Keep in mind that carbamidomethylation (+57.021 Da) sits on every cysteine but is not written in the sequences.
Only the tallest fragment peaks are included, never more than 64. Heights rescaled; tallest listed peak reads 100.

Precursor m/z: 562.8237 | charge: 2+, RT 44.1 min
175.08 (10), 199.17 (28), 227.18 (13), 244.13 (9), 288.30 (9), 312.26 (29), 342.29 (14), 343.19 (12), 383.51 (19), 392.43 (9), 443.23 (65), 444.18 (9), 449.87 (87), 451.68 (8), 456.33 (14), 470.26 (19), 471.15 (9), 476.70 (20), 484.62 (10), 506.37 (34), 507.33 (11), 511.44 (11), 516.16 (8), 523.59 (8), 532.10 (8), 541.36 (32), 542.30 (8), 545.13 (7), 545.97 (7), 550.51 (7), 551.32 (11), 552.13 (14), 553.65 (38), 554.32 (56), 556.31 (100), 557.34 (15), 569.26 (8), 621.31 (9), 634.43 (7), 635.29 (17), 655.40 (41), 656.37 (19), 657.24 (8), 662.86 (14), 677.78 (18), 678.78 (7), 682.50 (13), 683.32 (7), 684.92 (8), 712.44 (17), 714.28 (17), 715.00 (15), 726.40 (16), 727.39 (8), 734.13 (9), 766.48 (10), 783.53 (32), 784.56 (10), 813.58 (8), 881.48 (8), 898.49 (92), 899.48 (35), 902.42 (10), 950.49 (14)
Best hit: LIDQVLMHR
Estimated confidence: secure, 99%
Molecular formula: C49H85N15O13S | Error: +13.9 ppm | Cleavages seen: 8 of 8 | Residues whose order the peaks leave open: none
Labelled peaks: y1 at 175.08, a2 at 199.17, b2 at 227.18, y2 at 312.26, b3 at 342.29, y6^2 at 392.43, y3 at 443.23, y3 13C at 444.18, y7^2 at 449.87, b4 at 470.26, y8^2 at 506.37, b5-18 at 551.32, precursor-18^2 at 553.65, y4 at 556.31, y4 13C at 557.34, b5 at 569.26, y5 at 655.40, y5 13C at 656.37, b6 at 682.50, b6 13C at 683.32, y6 at 783.53, y6 13C at 784.56, b7 at 813.58, y7-17 at 881.48, y7 at 898.49, y7 13C at 899.48, b8 at 950.49

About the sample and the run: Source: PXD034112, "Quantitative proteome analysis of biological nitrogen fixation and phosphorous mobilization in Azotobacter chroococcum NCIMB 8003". Sample conditions: organism: Azotobacter chroococcum; strain: NCIMB 8003; material: cells. Protease used: trypsin. Fragment spectra were generated by CID and measured on Orbitrap Fusion. Expect fragment mass errors of up to 0.5 m/z.